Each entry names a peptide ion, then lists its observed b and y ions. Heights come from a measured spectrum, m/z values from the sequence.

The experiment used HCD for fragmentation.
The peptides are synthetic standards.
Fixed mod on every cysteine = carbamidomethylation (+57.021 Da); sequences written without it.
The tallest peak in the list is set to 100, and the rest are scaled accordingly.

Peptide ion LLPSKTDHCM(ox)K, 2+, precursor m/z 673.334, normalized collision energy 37
147.113 9 y1
227.175 17 b2
294.148 14 y2
454.179 15 y3
468.207 10 y7(2+)
511.723 22 y8(2+)
560.250 100 y9(2+)
591.238 39 y4
616.792 5 y10(2+)
706.265 12 y5
807.312 30 y6
935.407 16 y7
1022.439 26 y8
1119.492 41 y9

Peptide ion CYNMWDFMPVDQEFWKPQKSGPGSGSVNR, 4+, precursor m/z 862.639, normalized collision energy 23
159.092 7 imm(W)
175.119 5 y1
324.101 28 b2
387.199 4 y8(2+)
438.144 59 b3
459.225 3 y10(2+)
528.946 3 y15(3+)
569.185 27 b4
619.316 2 y6
635.829 15 y13(2+)
663.669 7 y18(3+)
699.876 14 y14(2+)
702.012 5 y19(3+)
755.264 11 b5
767.385 100 y21(3+)
792.916 9 y15(2+)
811.066 44 y22(3+)
830.411 7 y9
860.088 20 y23(3+)
866.450 7 y16(2+)
870.291 6 b6
898.431 45 y24(3+)
917.444 7 y10
930.971 5 y17(2+)
960.457 52 y25(3+)
995.000 9 y18(2+)
1004.137 11 y26(3+)
1017.359 8 b7
1042.152 21 y27(3+)
1052.514 18 y19(2+)
1102.048 10 y20(2+)
1148.400 3 b8
1150.575 82 y21(2+)
1216.095 9 y22(2+)
1270.650 5 y13
1289.629 6 y23(2+)
1347.142 4 y24(2+)

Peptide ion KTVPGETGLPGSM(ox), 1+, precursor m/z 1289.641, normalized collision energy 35
166.053 2 y1
230.150 1 b2
253.085 5 y2
310.107 3 y3
329.218 4 b3
407.159 100 y4
483.293 1 b5
520.244 5 y5
577.265 1 y6
612.335 7 b6
678.313 2 y7
713.383 6 b7
770.404 7 b8
883.488 51 b9
961.430 22 y10
980.541 1 b10
1037.563 1 b11
1060.498 2 y11
1124.595 3 b12

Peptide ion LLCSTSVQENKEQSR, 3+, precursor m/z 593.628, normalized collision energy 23
227.175 19 b2
381.199 1 y6(2+)
387.206 6 b3
509.749 1 y8(2+)
559.283 1 y9(2+)
602.799 4 y10(2+)
653.323 6 y11(2+)
662.318 1 b6
696.839 27 y12(2+)
759.367 1 b13(2+)
776.855 100 y13(2+)
833.397 9 y14(2+)
1018.487 1 b9
1018.491 1 y8

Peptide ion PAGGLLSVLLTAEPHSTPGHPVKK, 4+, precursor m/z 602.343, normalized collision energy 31
147.113 9 y1
169.097 21 b2
226.119 4 b3
275.208 6 y2
283.140 7 b4
396.224 25 b5
462.249 2 y13(3+)
471.329 18 y4
495.932 7 y14(3+)
509.308 25 b6
533.626 5 y15(3+)
544.304 11 y10(2+)
571.321 5 y16(3+)
592.830 55 y11(2+)
596.340 34 b7
657.352 10 y12(2+)
692.870 30 y13(2+)
695.409 28 b8
743.394 100 y14(2+)
762.462 14 y7
799.936 80 y15(2+)
808.493 20 b9
856.478 37 y16(2+)
863.510 5 y8
906.012 3 y17(2+)
949.528 6 y18(2+)
950.542 11 y9
1184.653 10 y11

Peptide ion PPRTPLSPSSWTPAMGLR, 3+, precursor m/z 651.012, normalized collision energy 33
175.119 9 y1
195.113 1 b2
288.203 1 y2
322.681 19 y6(2+)
331.703 3 b6(2+)
345.224 4 y3
351.214 1 b3
373.205 5 y7(2+)
375.219 6 b7(2+)
423.745 4 b8(2+)
452.262 1 b4
467.261 5 b9(2+)
476.265 9 y4
510.777 4 b10(2+)
547.302 10 y5
601.803 3 y11(2+)
603.817 4 b11(2+)
644.355 100 y6
654.341 1 b12(2+)
662.398 11 b6
745.403 31 y7
749.430 17 b7
927.488 9 y17(2+)
931.482 11 y8
933.515 11 b9
1018.514 10 y9
1020.547 8 b10
1105.546 7 y10
1202.599 4 y11
1307.674 1 b12

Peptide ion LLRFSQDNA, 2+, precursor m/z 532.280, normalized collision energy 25
204.098 44 y2
227.175 31 b2
309.192 1 b5(2+)
319.125 20 y3
373.221 17 b6(2+)
383.277 55 b3
430.735 62 b7(2+)
447.183 8 y4
475.738 1 y8(2+)
487.756 100 b8(2+)
530.345 22 b4
534.215 5 y5
617.377 34 b5
681.284 10 y6
745.436 74 b6
837.385 31 y7
860.462 96 b7
950.469 6 y8
974.505 8 b8